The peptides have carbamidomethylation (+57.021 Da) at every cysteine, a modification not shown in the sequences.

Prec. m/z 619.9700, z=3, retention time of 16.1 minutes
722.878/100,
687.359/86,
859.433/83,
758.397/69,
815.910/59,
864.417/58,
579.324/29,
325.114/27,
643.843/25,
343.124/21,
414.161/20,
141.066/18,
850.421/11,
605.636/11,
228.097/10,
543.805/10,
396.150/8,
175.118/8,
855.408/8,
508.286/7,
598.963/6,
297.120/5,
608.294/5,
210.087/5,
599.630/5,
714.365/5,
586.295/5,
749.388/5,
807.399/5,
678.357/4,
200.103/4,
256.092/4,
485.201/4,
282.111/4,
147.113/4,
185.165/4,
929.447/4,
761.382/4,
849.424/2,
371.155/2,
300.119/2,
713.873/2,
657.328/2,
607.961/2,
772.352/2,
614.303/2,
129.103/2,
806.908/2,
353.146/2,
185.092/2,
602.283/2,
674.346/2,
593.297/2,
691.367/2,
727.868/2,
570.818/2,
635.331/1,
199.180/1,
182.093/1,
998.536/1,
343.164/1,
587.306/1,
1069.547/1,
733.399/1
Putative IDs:
1) (carb)-PSDAASEAARPATSTLNR - high, 90%
Modified residues: carbamylation on the N-terminus; Protein's organism: Homo sapiens; Order not shown by the fragments: R10-A12, T13-N17
Fragment matches: b(1) 141.066, y(1) 175.118, a(2) 200.103, b(2)-H2O 210.087, b(2) 228.097, b(3)-H2O 325.114, b(3) 343.124, b(4)-H2O 396.150, b(4) 414.161, b(5) 485.201, y(9)++ 508.286, y(10)++ 543.805, y(11)++ 579.324, parent-NH3+++ 614.303, y(12)-NH3++ 635.331, y(12)++ 643.843, y(6)-NH3 674.346, y(13)-H2O++ 678.357, y(13)++ 687.359, y(6) 691.367, y(14)-H2O++ 713.873, y(14)-NH3++ 714.365, y(14)++ 722.878, y(15)-H2O++ 749.388, y(15)++ 758.397, y(16)-H2O++ 806.908, y(16)-NH3++ 807.399, y(16)++ 815.910, y(17)-H2O++ 850.421, y(17)++ 859.433, y(9)-NH3 998.536

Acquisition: The sample was obtained from Homo sapiens. The sample: run type: fraction series; strain: HEK293; material: cells; fraction: 07. The digest was prepared with trypsin. Fragmentation technique: HCD.